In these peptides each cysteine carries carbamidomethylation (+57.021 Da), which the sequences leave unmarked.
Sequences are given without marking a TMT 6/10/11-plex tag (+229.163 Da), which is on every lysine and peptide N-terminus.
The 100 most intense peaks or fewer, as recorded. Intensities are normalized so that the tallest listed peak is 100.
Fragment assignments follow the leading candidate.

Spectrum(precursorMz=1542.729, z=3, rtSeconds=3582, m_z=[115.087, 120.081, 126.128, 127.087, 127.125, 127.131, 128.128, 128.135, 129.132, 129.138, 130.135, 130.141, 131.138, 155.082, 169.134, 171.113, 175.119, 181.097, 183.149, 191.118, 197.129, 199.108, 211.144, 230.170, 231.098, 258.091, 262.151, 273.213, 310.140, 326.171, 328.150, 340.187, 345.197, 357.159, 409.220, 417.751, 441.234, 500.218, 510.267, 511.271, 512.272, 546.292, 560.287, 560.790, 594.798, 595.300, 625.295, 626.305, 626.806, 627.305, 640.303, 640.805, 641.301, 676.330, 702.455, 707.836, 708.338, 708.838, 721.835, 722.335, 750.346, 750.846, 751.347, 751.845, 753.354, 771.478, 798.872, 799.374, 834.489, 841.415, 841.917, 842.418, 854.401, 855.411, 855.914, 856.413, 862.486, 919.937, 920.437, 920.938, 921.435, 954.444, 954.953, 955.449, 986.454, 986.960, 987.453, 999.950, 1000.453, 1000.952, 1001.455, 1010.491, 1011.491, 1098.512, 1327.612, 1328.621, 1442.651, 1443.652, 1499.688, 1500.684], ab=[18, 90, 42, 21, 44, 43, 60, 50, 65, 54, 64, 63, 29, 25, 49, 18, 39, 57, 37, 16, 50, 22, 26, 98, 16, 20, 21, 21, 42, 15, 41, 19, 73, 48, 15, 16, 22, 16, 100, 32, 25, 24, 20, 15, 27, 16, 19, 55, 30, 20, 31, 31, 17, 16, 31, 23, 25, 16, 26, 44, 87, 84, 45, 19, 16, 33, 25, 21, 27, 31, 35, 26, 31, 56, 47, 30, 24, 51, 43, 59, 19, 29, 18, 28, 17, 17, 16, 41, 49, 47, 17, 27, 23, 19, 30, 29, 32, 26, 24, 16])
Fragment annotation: 175.119: y1, 262.151: y2, 409.220: y3, 510.267: y4, 625.295: y5, 753.354: y6, 854.401: y7, 1010.491: y9, 1327.612: y12, 345.197: b1, 702.455: b2, 862.486: b3, 560.287: b5^2+, 640.303: b6^2+, 1442.651: b7, 721.835: b7^2+, 1499.688: b8, 750.346: b8^2+, 798.872: b9^2+, 855.411: b10^2+, 919.937: b11^2+, 999.950: b12^2+, 834.489: a3, 127.087: int GP-28, 155.082: int GP, 169.134: int PV-28, 171.113: int PT-28, 181.097: int PT-18, 183.149: int PL-28, 197.129: int PV, 199.108: int PT, 211.144: int PL, 231.098: int TE, 258.091: int CP, 310.140: int PTE-18, 328.150: int PTE, 340.187: int PLE, 357.159: int CPV, 441.234: int PTEL, 500.218: int PLEC, 512.272: int PTELA, 120.081: imm. F, 230.170: tag ion, 126.128: tag reporter, 127.125: tag reporter, 127.131: tag reporter, 128.128: tag reporter, 128.135: tag reporter, 129.132: tag reporter, 129.138: tag reporter, 130.135: tag reporter, 130.141: tag reporter, 131.138: tag reporter, 511.271: y4 13C, 560.790: b5^2+ 13C, 640.805: b6^2+ 13C, 641.301: b6^2+ 13C2, 722.335: b7^2+ 13C, 750.846: b8^2+ 13C, 751.347: b8^2+ 13C2, 751.845: b8^2+ 13C3, 799.374: b9^2+ 13C, 855.914: b10^2+ 13C, 856.413: b10^2+ 13C2, 920.437: b11^2+ 13C, 920.938: b11^2+ 13C2, 921.435: b11^2+ 13C3, 1000.453: b12^2+ 13C, 1000.952: b12^2+ 13C2, 1001.455: b12^2+ 13C3, 1011.491: y9 13C, 1328.621: y12 13C, 1443.652: b7 13C, 1500.684: b8 13C
Assignment: DKCPCCYGPLECPVFPTELAFALDTSEGVTQDTFSR
Confidence: high
Also possible: none in contention
Modified residues: only the fixed ones; Explained intensity: 82%; Protein match: Collagen alpha-3(VI) chain (Col6a3, E9PWQ3); Residues: 2382-2417; Neutral mass: 4625.165 Da

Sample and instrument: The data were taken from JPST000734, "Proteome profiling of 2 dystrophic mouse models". organism=Mus musculus. Sample details: strain: C57BL/6 background; material: tibialis anterior muscle; health: mixed: healthy and Duchenne muscular dystrophy models; multiplexed genotypes: wild type, mdx, mdx52 (3 mice each); fraction: IEF fraction 13. Enzyme used for proteolysis: trypsin. Instrument = Q Exactive; fragmentation = HCD.